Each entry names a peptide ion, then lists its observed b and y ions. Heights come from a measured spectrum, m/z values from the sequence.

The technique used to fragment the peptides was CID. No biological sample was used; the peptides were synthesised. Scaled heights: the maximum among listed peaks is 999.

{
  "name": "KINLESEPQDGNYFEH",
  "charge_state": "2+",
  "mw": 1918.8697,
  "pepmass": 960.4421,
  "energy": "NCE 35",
  "ms2": [[285.119,10,"y2"],[432.188,50,"y3"],[469.313,30,"b4"],[553.731,20,"y9++"],[595.251,50,"y4"],[598.356,90,"b5"],[685.388,50,"b6"],[709.294,30,"y5"],[744.852,40,"b13++"],[766.315,509,"y6"],[814.430,490,"b7"],[839.853,20,"y14++"],[881.342,100,"y7"],[882.907,60,"b15++"],[896.395,50,"y15++"],[911.483,20,"b8"],[1039.542,70,"b9"],[1106.454,999,"y9"],[1154.569,440,"b10"],[1211.590,20,"b11"],[1235.496,60,"y10"],[1322.528,230,"y11"],[1325.633,60,"b12"],[1451.571,80,"y12"],[1488.697,70,"b13"],[1564.655,30,"y13"],[1635.765,70,"b14"],[1678.698,40,"y14"],[1764.807,160,"b15"]]
}

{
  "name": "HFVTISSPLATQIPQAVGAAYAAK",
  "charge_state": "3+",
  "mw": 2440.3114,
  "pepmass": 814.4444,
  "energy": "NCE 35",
  "ms2": [[289.187,20,"y3"],[435.229,10,"b8++"],[452.250,50,"y4"],[491.771,20,"b9++"],[523.785,440,"y11++"],[527.290,70,"b10++"],[577.814,90,"b11++"],[580.327,90,"y12++"],[594.325,70,"y6"],[598.335,50,"b5"],[641.843,160,"b12++"],[644.356,20,"y13++"],[651.346,180,"y7"],[685.367,50,"b6"],[694.880,30,"y14++"],[698.385,739,"b13++"],[730.399,20,"y15++"],[750.414,110,"y8"],[772.399,50,"b7"],[786.941,50,"y16++"],[821.452,30,"y9"],[835.467,30,"y17++"],[846.459,70,"b16++"],[895.994,220,"b17++"],[924.504,70,"b18++"],[960.023,60,"b19++"],[982.536,40,"b9"],[995.541,110,"b20++"],[1029.565,20,"y21++"],[1046.563,999,"y11"],[1053.573,70,"b10"],[1077.073,120,"b21++"],[1079.099,10,"y22++"],[1112.592,70,"b22++"],[1148.110,90,"b23++"],[1154.620,20,"b11"],[1159.647,120,"y12"],[1282.679,60,"b12"],[1287.706,30,"y13"],[1395.763,170,"b13"]]
}

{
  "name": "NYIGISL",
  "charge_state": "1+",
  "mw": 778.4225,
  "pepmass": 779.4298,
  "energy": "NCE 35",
  "ms2": [[278.114,70,"b2"],[389.239,30,"y4"],[391.198,250,"b3"],[448.219,420,"b4"],[502.324,330,"y5"],[561.303,999,"b5"],[648.335,400,"b6"],[665.387,20,"y6"]]
}

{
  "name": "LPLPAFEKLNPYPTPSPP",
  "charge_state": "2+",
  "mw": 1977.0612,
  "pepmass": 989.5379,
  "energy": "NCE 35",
  "ms2": [[324.228,50,"b3"],[397.208,260,"y4"],[421.281,10,"b4"],[492.318,40,"b5"],[498.256,100,"y5"],[505.308,10,"b9++"],[595.309,400,"y6"],[605.827,20,"y11++"],[639.386,50,"b6"],[692.387,10,"b12++"],[740.914,30,"b13++"],[743.882,100,"y13++"],[758.372,100,"y7"],[768.429,140,"b7"],[791.437,80,"b14++"],[827.927,999,"y15++"],[839.964,30,"b15++"],[855.425,889,"y8"],[883.480,360,"b16++"],[884.469,300,"y16++"],[896.524,120,"b8"],[932.006,420,"b17++"],[932.996,150,"y17++"],[969.468,270,"y9"],[1009.608,140,"b9"],[1082.552,50,"y10"],[1123.651,809,"b10"],[1210.647,240,"y11"],[1220.704,70,"b11"],[1339.689,130,"y12"],[1383.767,899,"b12"],[1480.820,30,"b13"],[1486.758,210,"y13"],[1557.795,40,"y14"],[1581.868,440,"b14"],[1654.848,450,"y15"],[1765.952,230,"b16"],[1767.932,90,"y16"]]
}